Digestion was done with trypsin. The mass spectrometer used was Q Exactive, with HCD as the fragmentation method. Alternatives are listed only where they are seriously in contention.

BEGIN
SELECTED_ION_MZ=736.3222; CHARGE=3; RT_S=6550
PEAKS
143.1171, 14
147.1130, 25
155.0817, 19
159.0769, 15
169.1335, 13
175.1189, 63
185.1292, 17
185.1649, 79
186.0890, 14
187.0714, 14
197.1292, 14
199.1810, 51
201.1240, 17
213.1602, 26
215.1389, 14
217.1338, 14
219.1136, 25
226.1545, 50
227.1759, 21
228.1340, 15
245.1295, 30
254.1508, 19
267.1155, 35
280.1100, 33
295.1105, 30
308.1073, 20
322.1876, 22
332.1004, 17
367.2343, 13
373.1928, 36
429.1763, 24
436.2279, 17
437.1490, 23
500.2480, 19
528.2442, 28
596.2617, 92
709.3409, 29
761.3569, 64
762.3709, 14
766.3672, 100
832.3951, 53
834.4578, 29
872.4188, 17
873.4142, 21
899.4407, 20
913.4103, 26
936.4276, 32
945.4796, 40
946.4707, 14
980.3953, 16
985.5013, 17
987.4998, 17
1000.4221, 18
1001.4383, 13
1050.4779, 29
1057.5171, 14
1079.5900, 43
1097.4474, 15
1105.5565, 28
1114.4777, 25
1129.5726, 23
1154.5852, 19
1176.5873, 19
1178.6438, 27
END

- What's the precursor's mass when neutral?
  Subtract 1.00728 from the m/z and multiply the result by 3: 2205.945 Da.

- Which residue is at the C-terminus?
  It is arginine (R).

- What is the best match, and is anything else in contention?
  #1 LVC[Carbamidomethyl]FEC[Carbamidomethyl]GNLNSM[Oxidation]GIC[Carbamidomethyl]NFR: confident, 99%

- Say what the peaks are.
  766.3672 (y6), 596.2617 (y4), 185.1649 (a2), 175.1189 (y1), 373.1928 (b3), 1050.4779 (y9-CH4SO), 709.3409 (y5), 913.4103 (y7), 213.1602 (b2), 1114.4777 (y9), 437.1490 (internal C[Carbamidomethyl]FE), 322.1876 (y2), 436.2279 (y3), 332.1004 (internal C[Carbamidomethyl]GN), 980.3953 (b8), 1097.4474 (y9-NH3)

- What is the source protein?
  Urinary protein 4 (LOC100360095, D3ZIF6), residues 22 to 39.

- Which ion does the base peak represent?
  What appears at m/z 766.3672 is y6, namely the last 6 residues (GICNFR), charge 1+.